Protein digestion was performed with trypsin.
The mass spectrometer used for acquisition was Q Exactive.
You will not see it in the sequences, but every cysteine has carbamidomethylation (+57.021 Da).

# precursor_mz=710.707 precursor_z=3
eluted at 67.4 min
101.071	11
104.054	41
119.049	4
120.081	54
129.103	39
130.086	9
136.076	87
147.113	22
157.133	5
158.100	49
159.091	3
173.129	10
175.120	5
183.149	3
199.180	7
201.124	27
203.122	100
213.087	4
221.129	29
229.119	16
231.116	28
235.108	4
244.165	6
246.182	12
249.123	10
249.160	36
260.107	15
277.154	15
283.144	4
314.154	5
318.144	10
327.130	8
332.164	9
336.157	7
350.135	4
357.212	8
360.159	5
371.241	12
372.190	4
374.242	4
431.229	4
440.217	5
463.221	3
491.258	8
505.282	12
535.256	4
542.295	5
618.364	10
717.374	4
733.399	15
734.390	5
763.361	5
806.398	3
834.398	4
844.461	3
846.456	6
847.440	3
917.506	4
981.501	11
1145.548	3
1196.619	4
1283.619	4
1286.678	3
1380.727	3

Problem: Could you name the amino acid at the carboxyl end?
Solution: Lysine [K].

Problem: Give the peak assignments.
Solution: {"y1+ +K": 147.113, "y2+ +V": 246.182, "y3+ +Q": 374.242, "y4+ +M": 505.282, "y5+ +I": 618.364, "y6+ +D": 733.399, "y8+ +AI": 917.506, "y12+": 1380.727, "b2+ +MV": 231.116, "b3+ +T": 332.164, "y1-H2O+": 129.103, "y1-NH3+": 130.086, "y3-NH3+": 357.212, "y13-H2O++": 717.374, "b3-H2O+": 314.154, "a2+": 203.122, "int. VT-CO": 173.129, "int. VT": 201.124, "int. TF-CO": 221.129, "int. ID": 229.119, "int. FS": 235.108, "int. TF": 249.123, "int. MQ": 260.107, "int. TFS-H2O": 318.144, "int. TFS": 336.157, "int. DYA": 350.135, "int. DIM": 360.159, "int. AGKD": 372.190, "int. DYAI": 463.221, "imm. Q": 101.071, "imm. M": 104.054, "imm. F": 120.081, "imm. Y": 136.076}

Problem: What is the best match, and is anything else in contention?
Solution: MVTFSLAGKDYAIDIMQVK 99%

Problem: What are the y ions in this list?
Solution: y1, y2, y3, y4, y5, y6, y8 and y12.

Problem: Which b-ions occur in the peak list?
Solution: b2 and b3.